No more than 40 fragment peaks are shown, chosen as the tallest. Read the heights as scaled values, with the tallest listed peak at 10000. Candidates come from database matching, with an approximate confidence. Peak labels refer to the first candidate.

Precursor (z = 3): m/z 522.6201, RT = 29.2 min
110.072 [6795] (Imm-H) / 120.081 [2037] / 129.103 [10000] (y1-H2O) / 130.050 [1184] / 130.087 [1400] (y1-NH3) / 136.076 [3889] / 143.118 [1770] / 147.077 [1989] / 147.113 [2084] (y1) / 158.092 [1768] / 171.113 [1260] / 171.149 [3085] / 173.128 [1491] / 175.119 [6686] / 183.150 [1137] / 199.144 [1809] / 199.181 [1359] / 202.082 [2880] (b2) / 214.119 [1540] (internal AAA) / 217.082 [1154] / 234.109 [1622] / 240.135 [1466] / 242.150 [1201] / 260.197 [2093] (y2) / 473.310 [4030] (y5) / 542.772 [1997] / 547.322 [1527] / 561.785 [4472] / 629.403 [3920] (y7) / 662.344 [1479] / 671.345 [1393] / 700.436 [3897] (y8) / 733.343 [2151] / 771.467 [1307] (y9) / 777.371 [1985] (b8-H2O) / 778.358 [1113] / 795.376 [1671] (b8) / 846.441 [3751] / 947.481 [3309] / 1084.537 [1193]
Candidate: SNIGHSQAAAGVGGVIK [good]; alternatively SNLGHSQAAAGVGGVIK [speculative]
Formula: C66H112N22O22
Precursor mass error: +4.0 ppm
Backbone bonds with an ion: 7 of 16
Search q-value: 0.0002
Neutral mass: 1564.838 Da
Order taken from the database: S1-N2, I3-A8, G11-V12, G13-V15

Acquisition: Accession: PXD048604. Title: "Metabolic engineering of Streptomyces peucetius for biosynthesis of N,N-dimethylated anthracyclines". Derived from Streptomyces peucetius subsp. caesius. Protease used: trypsin. Precursors were fragmented using HCD; instrument: Q Exactive HF.